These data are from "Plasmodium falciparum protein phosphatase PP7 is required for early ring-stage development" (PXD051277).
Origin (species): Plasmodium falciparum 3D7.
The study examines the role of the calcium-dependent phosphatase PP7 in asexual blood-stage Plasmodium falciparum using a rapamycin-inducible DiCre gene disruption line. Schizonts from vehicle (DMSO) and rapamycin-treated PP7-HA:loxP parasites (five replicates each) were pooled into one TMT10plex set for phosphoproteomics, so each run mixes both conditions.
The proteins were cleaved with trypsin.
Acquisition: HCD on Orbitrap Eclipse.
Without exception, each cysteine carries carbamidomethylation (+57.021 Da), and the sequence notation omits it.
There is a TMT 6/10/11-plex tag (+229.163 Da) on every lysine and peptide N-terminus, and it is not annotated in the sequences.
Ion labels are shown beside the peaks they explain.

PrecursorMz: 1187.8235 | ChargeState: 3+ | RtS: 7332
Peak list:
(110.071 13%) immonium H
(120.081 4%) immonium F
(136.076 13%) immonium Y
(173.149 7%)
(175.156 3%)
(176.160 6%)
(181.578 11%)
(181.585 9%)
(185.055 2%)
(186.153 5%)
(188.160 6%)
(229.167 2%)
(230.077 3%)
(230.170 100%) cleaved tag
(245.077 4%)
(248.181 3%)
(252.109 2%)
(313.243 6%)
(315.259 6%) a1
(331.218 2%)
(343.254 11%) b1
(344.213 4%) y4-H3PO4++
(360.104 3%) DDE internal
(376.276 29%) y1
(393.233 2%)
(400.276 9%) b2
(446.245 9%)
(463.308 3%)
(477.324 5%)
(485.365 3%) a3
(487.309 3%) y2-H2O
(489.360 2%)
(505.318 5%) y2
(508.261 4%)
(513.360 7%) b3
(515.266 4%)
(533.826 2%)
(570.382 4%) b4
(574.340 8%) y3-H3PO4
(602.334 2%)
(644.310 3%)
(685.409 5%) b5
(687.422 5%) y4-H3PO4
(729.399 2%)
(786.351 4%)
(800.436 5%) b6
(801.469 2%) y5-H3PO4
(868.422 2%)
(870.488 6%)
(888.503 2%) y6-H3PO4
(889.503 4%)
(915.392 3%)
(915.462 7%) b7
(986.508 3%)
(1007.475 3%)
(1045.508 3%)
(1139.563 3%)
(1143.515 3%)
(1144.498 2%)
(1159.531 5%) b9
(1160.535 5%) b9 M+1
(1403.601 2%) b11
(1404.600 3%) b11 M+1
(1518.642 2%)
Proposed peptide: LGLGDDDEDEDNY(ph)MNDFGNHSNIS(ph)EK (prob. 80%) / LGLGDDDEDEDNYMNDFGNHS(ph)NIS(ph)EK (prob. 15%)
Too few site-determining ions to place the modification firmly.
From protein: IWS1-like protein, putative (PF3D7_1108000, Q8IIS2)
Neutral mass: 3560.449 Da